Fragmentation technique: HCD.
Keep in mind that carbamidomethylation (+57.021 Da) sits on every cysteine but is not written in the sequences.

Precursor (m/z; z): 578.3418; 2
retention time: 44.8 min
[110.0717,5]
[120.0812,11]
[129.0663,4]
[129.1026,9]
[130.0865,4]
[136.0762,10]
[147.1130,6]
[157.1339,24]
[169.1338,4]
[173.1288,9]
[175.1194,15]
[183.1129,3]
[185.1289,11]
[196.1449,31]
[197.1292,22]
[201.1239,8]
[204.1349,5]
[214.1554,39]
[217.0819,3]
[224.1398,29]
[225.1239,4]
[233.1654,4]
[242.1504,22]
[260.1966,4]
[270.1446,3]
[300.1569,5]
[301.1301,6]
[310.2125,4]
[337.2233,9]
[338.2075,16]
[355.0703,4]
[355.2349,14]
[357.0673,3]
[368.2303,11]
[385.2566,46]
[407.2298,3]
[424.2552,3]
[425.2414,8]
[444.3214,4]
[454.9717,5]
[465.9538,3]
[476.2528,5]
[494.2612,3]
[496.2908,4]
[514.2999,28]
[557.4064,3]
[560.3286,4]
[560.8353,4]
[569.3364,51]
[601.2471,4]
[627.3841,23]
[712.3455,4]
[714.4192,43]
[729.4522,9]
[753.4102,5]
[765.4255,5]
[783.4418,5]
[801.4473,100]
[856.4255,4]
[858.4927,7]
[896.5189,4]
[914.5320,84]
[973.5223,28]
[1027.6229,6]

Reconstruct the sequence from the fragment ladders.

Precursor neutral mass is 1154.669 Da (m/z 578.3418, charge state 2+).

y ions in order from the C-terminus, measured from water plus a proton (19.018):
y1 175.1194: +156.1016 = R
y3 385.2566: +210.1372 = maybe L/I + P; order not shown
y4 514.2999: +129.0433 = E
y5 627.3841: +113.0842 = L/I
y6 714.4192: +87.0351 = S
y7 801.4473: +87.0281 = S
y8 914.5320: +113.0847 = L/I
y9 1027.6229: +113.0909 = L/I
Last y ion to MH+: 128.05 = Q

b fragments, read from the N-terminus, starting with one proton (1.007):
b2 242.1504: +241.1431 = maybe L/I + Q; order not shown
b3 355.2349: +113.0845 = L/I

Partial sequence: QLLSSLE[210.1372 Da]R. Any L could be I.

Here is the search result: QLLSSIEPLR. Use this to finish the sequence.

The gap of 210.1372 is PL, calculated 210.137.
Total: 1154.666 Da calculated, 1154.669 Da from the precursor.

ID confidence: confident, 99%
Peak assignments: 173.1288 internal LS-CO | 175.1194 y1+ | 183.1129 internal LS-H2O | 201.1239 internal LS | 214.1554 a2+ | 224.1398 b2-H2O+ | 225.1239 b2-NH3+ | 242.1504 b2+ | 337.2233 b3-H2O+ | 338.2075 b3-NH3+ | 355.2349 b3+ | 368.2303 y3-NH3+ | 385.2566 y3+ | 424.2552 b4-H2O+ | 425.2414 b4-NH3+ | 496.2908 y4-H2O+ | 514.2999 y4+ | 569.3364 prec-H2O++ | 627.3841 y5+ | 714.4192 y6+ | 753.4102 b7-H2O+ | 783.4418 y7-H2O+ | 801.4473 y7+ | 896.5189 y8-H2O+ | 914.5320 y8+ | 1027.6229 y9+